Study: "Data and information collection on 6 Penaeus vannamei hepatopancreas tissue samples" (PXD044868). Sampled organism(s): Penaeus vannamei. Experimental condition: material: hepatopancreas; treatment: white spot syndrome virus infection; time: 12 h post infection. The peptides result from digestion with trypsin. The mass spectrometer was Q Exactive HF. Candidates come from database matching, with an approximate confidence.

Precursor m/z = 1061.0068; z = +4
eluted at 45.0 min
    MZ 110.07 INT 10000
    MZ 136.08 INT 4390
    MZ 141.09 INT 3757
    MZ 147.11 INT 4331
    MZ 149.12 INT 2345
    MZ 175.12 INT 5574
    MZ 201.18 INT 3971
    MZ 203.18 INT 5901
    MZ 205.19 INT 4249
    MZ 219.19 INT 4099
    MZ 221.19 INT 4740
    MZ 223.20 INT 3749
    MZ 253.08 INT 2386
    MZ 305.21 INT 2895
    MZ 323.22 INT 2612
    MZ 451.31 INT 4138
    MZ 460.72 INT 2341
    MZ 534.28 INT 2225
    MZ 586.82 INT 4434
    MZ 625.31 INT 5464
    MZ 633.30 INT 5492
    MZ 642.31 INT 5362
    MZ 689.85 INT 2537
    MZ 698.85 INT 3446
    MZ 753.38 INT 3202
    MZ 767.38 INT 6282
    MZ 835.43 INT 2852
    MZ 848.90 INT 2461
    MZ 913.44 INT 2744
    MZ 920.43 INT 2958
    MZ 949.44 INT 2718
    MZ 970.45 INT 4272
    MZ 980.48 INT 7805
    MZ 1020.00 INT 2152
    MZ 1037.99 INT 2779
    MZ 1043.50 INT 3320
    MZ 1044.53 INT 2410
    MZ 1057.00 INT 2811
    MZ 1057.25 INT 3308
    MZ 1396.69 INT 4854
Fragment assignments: y1 +R 175.12 | y4 +TYW 625.31 | y6^2 +K[iTRAQ8plex]D 586.82 | y9^2 +AFD 753.38 | y13^2 980.48 | y14^2 +D 1037.99 | b2 +[iTRAQ8plex]-ND 534.28 | b5 +RDD 920.43 | b5^2 460.72 | b8^2 +YVT 642.31 | b9 +I 1396.69 | b9^2 698.85 | b10^2 +H 767.38 | b11^2 +Y 848.90 | b12^2 +E 913.44 | b13^2 +N 970.45 | b14^2 +V 1020.00 | b8-H2O^2 633.30 | b9-H2O^2 689.85 | immonium H 110.07 | immonium Y 136.08
Best hit: [iTRAQ8plex]-NDRDDYVTIHYENVQDGYAYAFDK[iTRAQ8plex]DTYWR
How sure: 0.99
Calculated monoisotopic mass: 4240.0024 Da
Matched intensity: 58%
Species: Penaeus vannamei
Precursor neutral mass: 4239.998 Da